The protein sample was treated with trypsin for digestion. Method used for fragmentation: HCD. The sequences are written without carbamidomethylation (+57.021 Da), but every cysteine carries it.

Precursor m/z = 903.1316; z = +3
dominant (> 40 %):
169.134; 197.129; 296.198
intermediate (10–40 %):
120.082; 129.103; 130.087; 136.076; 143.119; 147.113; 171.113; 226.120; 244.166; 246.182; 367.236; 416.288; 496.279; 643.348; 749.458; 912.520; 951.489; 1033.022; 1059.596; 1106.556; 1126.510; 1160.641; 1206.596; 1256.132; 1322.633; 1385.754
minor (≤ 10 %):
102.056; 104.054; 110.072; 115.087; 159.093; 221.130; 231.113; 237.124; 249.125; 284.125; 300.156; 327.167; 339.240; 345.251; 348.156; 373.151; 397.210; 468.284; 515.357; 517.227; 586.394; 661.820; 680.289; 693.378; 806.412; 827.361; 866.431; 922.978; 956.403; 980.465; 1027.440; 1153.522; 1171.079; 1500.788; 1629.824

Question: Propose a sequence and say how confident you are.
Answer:
- PVVAEFYGSKEDPQTFYYAVAVVK (almost certain)

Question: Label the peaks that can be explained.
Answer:
- 147.11: y1
- 246.18: y2
- 345.25: y3
- 416.29: y4
- 515.36: y5
- 586.39: y6
- 749.46: y7
- 912.52: y8
- 1059.60: y9
- 1160.64: y10
- 1385.75: y12
- 693.38: y12²⁺
- 1500.79: y13
- 1629.82: y14
- 922.98: y16²⁺
- 951.49: y17²⁺
- 1033.02: y18²⁺
- 1106.56: y19²⁺
- 1171.08: y20²⁺
- 1206.60: y21²⁺
- 1256.13: y22²⁺
- 197.13: b2
- 296.20: b3
- 367.24: b4
- 496.28: b5
- 643.35: b6
- 806.41: b7
- 1322.63: b12
- 661.82: b12²⁺
- 129.10: y1-H2O
- 130.09: y1-NH3
- 169.13: a2
- 339.24: a4
- 468.28: a5
- 143.12: internal VA-CO
- 171.11: internal VA
- 221.13: internal TF-CO
- 226.12: internal PQ
- 231.11: internal TF-H2O
- 249.13: internal TF
- 300.16: internal VAE
- 327.17: internal PQT
- 348.16: internal AEF
- 102.06: Imm-E
- 120.08: Imm-F
- 136.08: Imm-Y

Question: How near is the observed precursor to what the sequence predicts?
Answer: The mass error is +5.5 ppm, as the calculated m/z is 903.1266.